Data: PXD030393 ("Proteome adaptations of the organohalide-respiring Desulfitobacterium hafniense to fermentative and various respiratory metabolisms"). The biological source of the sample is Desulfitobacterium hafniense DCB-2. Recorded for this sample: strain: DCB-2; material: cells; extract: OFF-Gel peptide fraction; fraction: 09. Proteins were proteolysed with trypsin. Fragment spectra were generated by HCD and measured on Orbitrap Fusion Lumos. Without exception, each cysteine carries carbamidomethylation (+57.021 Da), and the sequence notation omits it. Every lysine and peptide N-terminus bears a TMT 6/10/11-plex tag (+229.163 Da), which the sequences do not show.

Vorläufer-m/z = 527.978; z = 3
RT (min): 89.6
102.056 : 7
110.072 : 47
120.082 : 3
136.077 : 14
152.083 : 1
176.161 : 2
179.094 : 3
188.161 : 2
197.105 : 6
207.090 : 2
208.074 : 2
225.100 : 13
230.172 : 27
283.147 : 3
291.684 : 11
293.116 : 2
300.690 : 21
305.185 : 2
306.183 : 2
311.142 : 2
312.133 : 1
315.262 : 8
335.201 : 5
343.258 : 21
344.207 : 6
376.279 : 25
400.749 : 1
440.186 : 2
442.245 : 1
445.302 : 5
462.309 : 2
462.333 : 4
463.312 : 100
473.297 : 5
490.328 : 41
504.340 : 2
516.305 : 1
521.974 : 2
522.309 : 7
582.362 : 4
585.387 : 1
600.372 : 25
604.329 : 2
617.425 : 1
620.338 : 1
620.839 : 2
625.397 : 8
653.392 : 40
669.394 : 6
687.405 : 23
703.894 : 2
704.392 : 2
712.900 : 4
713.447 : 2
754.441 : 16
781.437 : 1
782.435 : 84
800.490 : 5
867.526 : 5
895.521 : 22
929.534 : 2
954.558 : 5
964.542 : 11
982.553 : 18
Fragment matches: Imm-E at 102.056 | Imm-H at 110.072 | Imm-F at 120.082 | Imm-Y at 136.077 | internal SH-CO at 197.105 | internal SH-H2O at 207.090 | internal SH at 225.100 | whole tag at 230.172 | internal FY-CO at 283.147 | y3-H2O^2 at 291.684 | internal YE at 293.116 | y3^2 at 300.690 | internal FY at 311.142 | internal SHS at 312.133 | a1 at 315.262 | y4-H2O^2 at 335.201 | b1 at 343.258 | y4^2 at 344.207 | y1 at 376.279 | y5^2 at 400.749 | internal FYE at 440.186 | y2-H2O at 445.302 | a2 at 462.333 | y2 at 463.312 | b2 at 490.328 | precursor-H2O^3 at 521.974 | y3-H2O at 582.362 | y3 at 600.372 | y8^2 at 620.338 | y8^2 iso1 at 620.839 | a3 at 625.397 | b3 at 653.392 | y4-H2O at 669.394 | y4 at 687.405 | a4 at 754.441 | b4 at 782.435 | y5 at 800.490 | a5 at 867.526 | b5 at 895.521 | y6 at 929.534 | a6 at 954.558 | b6-H2O at 964.542 | b6 at 982.553
Match: LFYELSHSK (prob. 0.99)
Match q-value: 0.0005; Protein match: Transcriptional regulator, Crp/Fnr family (Dhaf_0687, B8FVW5); Location: 152-160; Species: Desulfitobacterium hafniense; Observed mass: 1580.912 Da